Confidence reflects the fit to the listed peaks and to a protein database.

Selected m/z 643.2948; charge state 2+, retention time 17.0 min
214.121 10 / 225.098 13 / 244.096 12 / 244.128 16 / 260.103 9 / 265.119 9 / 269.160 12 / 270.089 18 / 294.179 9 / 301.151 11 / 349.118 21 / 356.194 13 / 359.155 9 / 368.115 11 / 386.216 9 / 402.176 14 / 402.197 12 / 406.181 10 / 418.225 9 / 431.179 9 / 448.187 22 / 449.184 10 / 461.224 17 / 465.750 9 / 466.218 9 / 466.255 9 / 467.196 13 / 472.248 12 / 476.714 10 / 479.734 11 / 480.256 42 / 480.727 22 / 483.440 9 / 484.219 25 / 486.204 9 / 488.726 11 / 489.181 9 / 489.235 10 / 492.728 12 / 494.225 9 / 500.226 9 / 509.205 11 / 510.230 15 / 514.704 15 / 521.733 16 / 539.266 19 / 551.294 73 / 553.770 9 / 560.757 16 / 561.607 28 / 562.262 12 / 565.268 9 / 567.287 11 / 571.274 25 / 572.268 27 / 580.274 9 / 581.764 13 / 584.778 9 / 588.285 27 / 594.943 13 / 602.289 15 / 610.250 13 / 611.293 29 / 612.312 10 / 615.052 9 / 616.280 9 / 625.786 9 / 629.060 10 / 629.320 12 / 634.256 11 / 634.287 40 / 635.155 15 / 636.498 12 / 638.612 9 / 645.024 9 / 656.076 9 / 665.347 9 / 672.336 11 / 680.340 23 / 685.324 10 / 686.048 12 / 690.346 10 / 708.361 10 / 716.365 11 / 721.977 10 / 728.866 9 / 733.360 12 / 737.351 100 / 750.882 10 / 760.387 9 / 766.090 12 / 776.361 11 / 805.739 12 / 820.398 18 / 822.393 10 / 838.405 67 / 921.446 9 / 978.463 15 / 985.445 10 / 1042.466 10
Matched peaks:
internal-GVG 214.121
b3 244.128
b4 301.151
internal-TGEA 359.155
internal-AGRT 386.216
b5 448.187
y4 480.256
y9-18(2+) 484.219
b11(2+) 510.230
y10(2+) 521.733
y11-64(2+) 539.266
y5 551.294
b12(2+) 560.757
y11-18(2+) 562.262
y11(2+) 571.274
precursor-64(2+) 611.293
precursor-18(2+) 634.287
y6 680.340
y7 737.351
y8-18 820.398
y8 838.405
y9-64 921.446
y10-64 978.463
y9 985.445
y10 1042.466
Assignment: SGVGM(ox)TGEAGRTF
How sure: 99%
PTMs: oxidation on M5
Calculated monoisotopic mass: 1284.5769 Da
Error: -1.4 ppm
Explained intensity: 42%
Bonds covered: 10 of 12
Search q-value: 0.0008
Protein's organism: Cicer arietinum
Measured neutral mass: 1284.575 Da
Specificity: one end was not made by the enzyme

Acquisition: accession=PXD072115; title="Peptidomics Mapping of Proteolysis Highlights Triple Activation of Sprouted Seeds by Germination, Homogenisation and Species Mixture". Instrument | timsTOF Pro.